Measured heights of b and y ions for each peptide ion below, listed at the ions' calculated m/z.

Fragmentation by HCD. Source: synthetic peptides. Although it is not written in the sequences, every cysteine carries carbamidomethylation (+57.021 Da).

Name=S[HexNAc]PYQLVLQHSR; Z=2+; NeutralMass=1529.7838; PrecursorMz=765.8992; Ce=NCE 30
#m/e,Int.,label
262.151,26.0,y(2)
399.210,46.0,y(3)
527.268,51.0,y(4)
572.317,51.0,y(9)^2
620.844,52.0,y(10)^2
640.353,97.0,y(5)
739.421,100.0,y(6)
852.505,90.0,y(7)
980.564,67.0,y(8)
1143.627,49.0,y(9)

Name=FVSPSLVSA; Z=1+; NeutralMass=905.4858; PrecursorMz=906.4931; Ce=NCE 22
#m/e,Int.,label
334.176,2.0,b(3)
518.261,4.0,b(5)
573.324,68.0,y(6)
631.345,44.0,b(6)
660.356,38.0,y(7)
730.413,100.0,b(7)
817.445,20.0,b(8)

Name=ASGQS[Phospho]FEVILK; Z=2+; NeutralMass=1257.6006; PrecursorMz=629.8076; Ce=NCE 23
#m/e,Int.,label
147.113,48.0,y(1)
159.076,19.0,b(2)
260.197,54.0,y(2)
344.156,26.0,b(4)
373.281,43.0,y(3)
472.349,23.0,y(4)
522.262,14.0,y(8)^2
550.773,100.0,y(9)^2
594.289,79.0,y(10)^2
601.392,15.0,y(5)
748.460,24.0,y(6)
787.266,9.0,b(7)
886.334,12.0,b(8)
915.459,42.0,y(7)
999.418,27.0,b(9)
1100.539,25.0,y(9)
1112.502,13.0,b(10)

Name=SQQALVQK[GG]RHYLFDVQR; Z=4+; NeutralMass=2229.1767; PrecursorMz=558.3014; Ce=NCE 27
#m/e,Int.,label
175.119,1.0,y(1)
216.098,26.0,b(2)
344.156,3.0,b(3)
402.246,5.0,y(3)
517.273,4.0,y(4)
528.278,2.0,b(5)
535.287,2.0,y(11)^3
568.309,6.0,y(12)^3
606.004,11.0,y(13)^3
617.328,2.0,y(9)^2
629.683,46.0,y(14)^3
664.341,9.0,y(5)
672.369,100.0,y(15)^3
715.055,2.0,y(16)^3
738.397,2.0,y(10)^2
777.425,5.0,y(6)
802.426,6.0,y(11)^2
851.960,8.0,y(12)^2
908.502,6.0,y(13)^2
940.489,1.0,y(7)
944.021,1.0,y(14)^2